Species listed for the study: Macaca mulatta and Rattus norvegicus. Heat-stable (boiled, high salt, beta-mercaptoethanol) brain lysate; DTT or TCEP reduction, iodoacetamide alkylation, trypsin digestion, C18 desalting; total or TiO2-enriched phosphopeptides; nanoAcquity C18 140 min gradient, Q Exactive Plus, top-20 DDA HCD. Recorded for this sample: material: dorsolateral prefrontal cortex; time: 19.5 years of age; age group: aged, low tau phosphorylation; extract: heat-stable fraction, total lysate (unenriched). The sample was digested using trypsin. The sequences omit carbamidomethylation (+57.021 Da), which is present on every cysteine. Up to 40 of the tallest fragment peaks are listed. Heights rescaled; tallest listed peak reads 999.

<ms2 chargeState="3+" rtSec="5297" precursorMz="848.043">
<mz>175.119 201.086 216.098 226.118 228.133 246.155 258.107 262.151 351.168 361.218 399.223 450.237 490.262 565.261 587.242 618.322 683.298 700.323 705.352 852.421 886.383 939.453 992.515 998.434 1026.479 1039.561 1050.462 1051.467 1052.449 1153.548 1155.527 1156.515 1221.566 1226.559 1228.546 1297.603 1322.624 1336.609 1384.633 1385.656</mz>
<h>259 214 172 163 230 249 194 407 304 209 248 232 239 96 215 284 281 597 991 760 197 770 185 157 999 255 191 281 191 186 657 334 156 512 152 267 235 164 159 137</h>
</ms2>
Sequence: AADSQNIGEGNTSAAESSFSQEVSR (confidence 90%)
Formula: C101H160N32O45 | Monoisotopic mass: 2541.1215 Da | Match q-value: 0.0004 | Residues whose order the peaks leave open: A1-D3, S4-N6, G8-E9, G10-T12
Annotated peaks: 175.119 (y1); 201.086 (int AE); 216.098 (int SQ); 228.133 (int NI); 258.107 (b3); 262.151 (y2); 361.218 (y3); 490.262 (y4); 587.242 (b6); 618.322 (y5); 683.298 (b7-NH3); 700.323 (b7); 705.352 (y6); 852.421 (y7); 886.383 (b9); 939.453 (y8); 1026.479 (y9); 1155.527 (y10); 1226.559 (y11); 1297.603 (y12); 1384.633 (y13)